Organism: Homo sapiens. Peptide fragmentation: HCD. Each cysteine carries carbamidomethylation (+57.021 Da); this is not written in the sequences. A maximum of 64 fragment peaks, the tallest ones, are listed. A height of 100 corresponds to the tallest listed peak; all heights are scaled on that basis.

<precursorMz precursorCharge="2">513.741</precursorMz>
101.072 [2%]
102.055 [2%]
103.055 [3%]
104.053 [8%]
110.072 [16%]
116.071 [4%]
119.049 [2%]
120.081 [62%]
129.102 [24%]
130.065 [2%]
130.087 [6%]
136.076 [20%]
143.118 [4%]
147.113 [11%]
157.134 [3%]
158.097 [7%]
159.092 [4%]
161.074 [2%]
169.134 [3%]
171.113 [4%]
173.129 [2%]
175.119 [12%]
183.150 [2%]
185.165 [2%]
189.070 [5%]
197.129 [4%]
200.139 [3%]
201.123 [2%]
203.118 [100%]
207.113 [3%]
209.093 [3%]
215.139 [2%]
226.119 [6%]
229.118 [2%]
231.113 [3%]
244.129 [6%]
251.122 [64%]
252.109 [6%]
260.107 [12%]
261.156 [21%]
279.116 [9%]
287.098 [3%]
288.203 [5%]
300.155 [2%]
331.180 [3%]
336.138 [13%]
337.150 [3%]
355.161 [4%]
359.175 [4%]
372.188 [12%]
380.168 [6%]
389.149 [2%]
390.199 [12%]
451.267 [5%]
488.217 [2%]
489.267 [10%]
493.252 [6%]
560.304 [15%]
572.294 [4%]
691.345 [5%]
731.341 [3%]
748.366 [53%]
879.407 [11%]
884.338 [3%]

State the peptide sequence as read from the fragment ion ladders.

Precursor m/z 513.741 at 2+ works out to 1025.467 Da neutral mass.

From a start of water plus a proton (19.018), the y ions read from the C-terminal end:
y1 147.113: +128.095 = K
y2 261.156: +114.043 = N
y3 390.199: +129.043 = E
y4 489.267: +99.068 = V
y5 560.304: +71.037 = A
y6 691.345: +131.041 = M
y7 748.366: +57.021 = G
y8 879.407: +131.041 = M
Delta mass, final y ion to intact peptide (MH+): 147.07 = F

For the b series, read from the N-terminus and start from a proton (1.007):
b2 279.116: +278.109 = possibly D + Y, or F + M (order not shown)
b3 336.138: +57.022 = G

Peptide match FMGMAVENK; calc. mass 1025.467 Da.

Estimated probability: 0.99
Peak identities:
147.113	y1
261.156	y2
390.199	y3
489.267	y4
560.304	y5
691.345	y6
748.366	y7
879.407	y8
279.116	b2
336.138	b3
129.102	y1-H2O
130.087	y1-NH3
244.129	y2-NH3
372.188	y3-H2O
731.341	y7-NH3
251.122	a2
143.118	internal AV-CO
161.074	internal MG-CO
171.113	internal AV
189.070	internal MG
201.123	internal VE-CO
229.118	internal VE
260.107	internal GMA
300.155	internal AVE
359.175	internal GMAV
102.055	imm. E
104.053	imm. M
120.081	imm. F